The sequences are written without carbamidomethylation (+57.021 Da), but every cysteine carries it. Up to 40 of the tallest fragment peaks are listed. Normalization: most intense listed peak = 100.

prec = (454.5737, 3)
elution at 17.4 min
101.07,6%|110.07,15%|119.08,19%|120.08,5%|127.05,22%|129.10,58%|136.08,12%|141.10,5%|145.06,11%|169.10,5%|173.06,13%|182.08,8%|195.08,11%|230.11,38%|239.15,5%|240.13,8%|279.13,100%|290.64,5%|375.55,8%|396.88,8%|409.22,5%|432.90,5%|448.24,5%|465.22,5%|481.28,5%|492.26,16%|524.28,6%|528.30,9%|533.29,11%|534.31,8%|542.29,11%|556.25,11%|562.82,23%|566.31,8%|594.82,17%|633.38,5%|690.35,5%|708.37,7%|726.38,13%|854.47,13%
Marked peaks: 101.07 is imm Q, 136.08 is imm Y, 182.08 is y1, 230.11 is b2, 279.13 is y2, 533.29 is b11-H2O²⁺, 542.29 is b11²⁺
Possible peptides:
#1 TQKPGSKSTPAPY - 0.90
PTMs: none; Chemical formula: C60H96N16O20; Calculated mass: 1360.6987 Da; Bond coverage: 3 of 12; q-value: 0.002; Species: Homo sapiens; Precursor neutral mass: 1360.699 Da

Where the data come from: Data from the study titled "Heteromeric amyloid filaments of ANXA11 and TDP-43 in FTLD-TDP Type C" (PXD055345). Sample species: Homo sapiens. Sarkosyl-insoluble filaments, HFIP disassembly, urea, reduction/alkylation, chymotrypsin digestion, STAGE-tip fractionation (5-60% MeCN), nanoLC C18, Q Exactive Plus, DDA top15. Conditions of this sample: material: prefrontal cortex, sarkosyl-insoluble filament extract; clinical group: FTLD-TDP type C; extract: sarkosyl-insoluble, chymotrypsin digest; fraction: 3. Enzyme used for proteolysis: chymotrypsin. Mass spectrometer Q Exactive Plus, fragmentation HCD.